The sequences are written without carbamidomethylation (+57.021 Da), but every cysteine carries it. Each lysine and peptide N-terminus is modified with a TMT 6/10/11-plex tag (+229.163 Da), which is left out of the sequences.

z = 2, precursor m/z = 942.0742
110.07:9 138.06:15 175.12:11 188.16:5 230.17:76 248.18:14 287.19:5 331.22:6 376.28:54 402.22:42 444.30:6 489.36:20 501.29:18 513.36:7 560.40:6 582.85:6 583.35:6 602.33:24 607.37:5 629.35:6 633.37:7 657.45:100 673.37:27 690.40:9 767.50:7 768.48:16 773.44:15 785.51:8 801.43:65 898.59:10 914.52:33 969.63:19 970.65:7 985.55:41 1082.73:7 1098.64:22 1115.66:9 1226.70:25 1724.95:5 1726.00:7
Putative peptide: GDVTAQIALQPALK (confidence 99%)
Elemental formula: C79[13C]8H149N19[15N]2O24 | Monoisotopic mass: 1882.1293 Da | Intensity explained: 80% | Backbone bonds with an ion: 13 of 13 | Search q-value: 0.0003 | Source protein: Superoxide dismutase [Mn], mitochondrial (SOD2, P04179) | Residues: 76-89 | Precursor neutral mass: 1882.134 Da
Peak assignments:
230.17 → tag ion
287.19 → b1
376.28 → y1
402.22 → b2
489.36 → y2
501.29 → b3
560.40 → y3
602.33 → b4
657.45 → y4
673.37 → b5
768.48 → y5-NH3
773.44 → a6
785.51 → y5
801.43 → b6
898.59 → y6
914.52 → b7
969.63 → y7
985.55 → b8
1098.64 → b9
1226.70 → b10

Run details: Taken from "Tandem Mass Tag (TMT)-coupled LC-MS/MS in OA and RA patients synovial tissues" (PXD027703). The specimen is from Homo sapiens. The sample: run type: fraction series; material: synovial tissue; mixed groups: rheumatoid arthritis pools and osteoarthritis pools; extract: high pH reversed-phase peptide fraction. Cleaved with trypsin. Measured on Q Exactive (HCD).